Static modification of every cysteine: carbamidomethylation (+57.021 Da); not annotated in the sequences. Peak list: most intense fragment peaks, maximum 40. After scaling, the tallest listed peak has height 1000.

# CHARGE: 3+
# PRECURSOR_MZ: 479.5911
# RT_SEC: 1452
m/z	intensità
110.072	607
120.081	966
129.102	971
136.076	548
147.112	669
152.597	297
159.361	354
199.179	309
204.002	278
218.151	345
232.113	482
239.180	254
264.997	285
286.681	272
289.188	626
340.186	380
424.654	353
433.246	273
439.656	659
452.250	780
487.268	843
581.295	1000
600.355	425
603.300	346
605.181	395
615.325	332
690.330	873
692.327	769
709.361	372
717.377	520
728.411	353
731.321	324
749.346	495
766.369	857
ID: CVKVLAGQEYAAK
Estimated confidence: 99%
Runners-up: none
Elemental formula: C63H105N17O19S | Share of listed intensity explained: 54% | Cleavages seen: 9 of 12 | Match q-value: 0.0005 | From protein: Calcium/calmodulin-dependent protein kinase type II subunit alpha (Camk2a, P11275) | Order taken from the database: C1-V4
Ions assigned: y1 at 147.112 | y2 at 218.151 | y3 at 289.188 | y4 at 452.250 | y5 at 581.295 | y6 at 709.361 | y7 at 766.369 | b4 at 487.268 | b5 at 600.355 | b7 at 728.411 | y1-H2O at 129.102 | y6-NH3 at 692.327 | y7-NH3 at 749.346 | a2 at 232.113 | immonium Y at 136.076

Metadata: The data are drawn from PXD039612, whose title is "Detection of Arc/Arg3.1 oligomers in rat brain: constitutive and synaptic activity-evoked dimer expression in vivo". Taxon: Rattus norvegicus. The proteins underwent trypsin digestion. The mass spectrometer used was Orbitrap Exploris 480, with HCD as the fragmentation method.